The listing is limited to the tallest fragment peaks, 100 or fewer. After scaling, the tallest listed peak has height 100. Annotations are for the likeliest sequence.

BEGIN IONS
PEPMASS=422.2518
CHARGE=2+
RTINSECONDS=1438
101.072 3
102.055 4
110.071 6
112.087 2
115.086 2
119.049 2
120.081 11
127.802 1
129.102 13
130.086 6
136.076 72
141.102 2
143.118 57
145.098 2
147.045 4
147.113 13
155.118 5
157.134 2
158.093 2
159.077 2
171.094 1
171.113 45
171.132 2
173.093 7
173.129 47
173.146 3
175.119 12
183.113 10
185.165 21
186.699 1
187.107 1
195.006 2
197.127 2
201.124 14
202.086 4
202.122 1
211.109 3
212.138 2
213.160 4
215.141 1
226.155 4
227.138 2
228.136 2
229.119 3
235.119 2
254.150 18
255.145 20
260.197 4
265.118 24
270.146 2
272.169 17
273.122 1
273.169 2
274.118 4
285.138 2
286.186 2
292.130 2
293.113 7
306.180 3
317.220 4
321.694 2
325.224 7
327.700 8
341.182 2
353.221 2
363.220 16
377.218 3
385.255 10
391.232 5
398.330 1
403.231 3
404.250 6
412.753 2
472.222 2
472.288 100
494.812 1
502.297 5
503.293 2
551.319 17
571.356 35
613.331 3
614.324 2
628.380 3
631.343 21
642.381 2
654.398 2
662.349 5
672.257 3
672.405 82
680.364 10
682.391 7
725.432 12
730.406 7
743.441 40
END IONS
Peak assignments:
  102.055 imm E
  112.087 imm R-17
  158.093 y1-17
  175.119 y1
  185.165 a2
  213.160 b2
  273.122 y2-17
  403.231 y3
  502.297 y4
  613.331 y5-18
  614.324 y5-17
  631.343 y5
  730.406 y6
Rank 1: LVEVLDR
Confidence: probable, 90%
Mass error: +3.4 ppm
Backbone bonds with an ion: 5 of 6
Likely also present: YEFSGLK (2+), giving y1 147.113, y2 260.197, b2 293.113, y3 317.220, y4 404.250, y5 551.319, y6 680.364

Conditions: The sample: organism: Plasmodium falciparum; strain: NF54; extract: streptavidin pull-down of biotinylated proteins; method: nanoLC-MS/MS Orbitrap Exploris 480 DDA positive mode. The digestion used trypsin. These are HCD spectra.